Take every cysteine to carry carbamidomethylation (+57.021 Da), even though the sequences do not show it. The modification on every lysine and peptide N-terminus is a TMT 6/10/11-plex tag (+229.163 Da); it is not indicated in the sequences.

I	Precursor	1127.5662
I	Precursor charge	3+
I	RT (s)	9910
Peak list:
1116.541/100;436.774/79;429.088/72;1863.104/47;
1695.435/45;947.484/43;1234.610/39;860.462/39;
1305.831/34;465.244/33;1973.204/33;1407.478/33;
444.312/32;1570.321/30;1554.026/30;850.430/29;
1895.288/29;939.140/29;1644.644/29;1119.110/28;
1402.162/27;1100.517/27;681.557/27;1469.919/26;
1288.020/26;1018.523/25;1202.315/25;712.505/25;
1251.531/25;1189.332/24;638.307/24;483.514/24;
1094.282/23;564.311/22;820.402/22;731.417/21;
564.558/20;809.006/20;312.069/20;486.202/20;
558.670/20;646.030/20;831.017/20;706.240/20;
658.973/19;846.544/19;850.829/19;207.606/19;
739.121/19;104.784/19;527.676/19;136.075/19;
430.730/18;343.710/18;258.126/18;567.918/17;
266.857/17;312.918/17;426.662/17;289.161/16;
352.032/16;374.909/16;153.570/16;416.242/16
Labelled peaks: y2 (289.16) | y10 (1116.54) | b5 (731.42) | b6 (860.46) | b7 (947.48) | b8 (1018.52) | imm. Y (136.08)
Proposed sequence: LTESAESASQYAVSLQEQLPTGAQEMINR
How sure: low

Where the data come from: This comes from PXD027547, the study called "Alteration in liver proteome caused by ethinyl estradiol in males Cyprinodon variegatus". The sample was taken from Cyprinodon variegatus. Experimental condition: run type: fraction series; material: liver; sex: male; TMT mix: 5 ethinyl estradiol 100 ng/L pools and 5 solvent control (DMSO) pools; time: 7 days exposure. The proteins underwent trypsin digestion. For these measurements the instrument was LTQ Orbitrap Elite.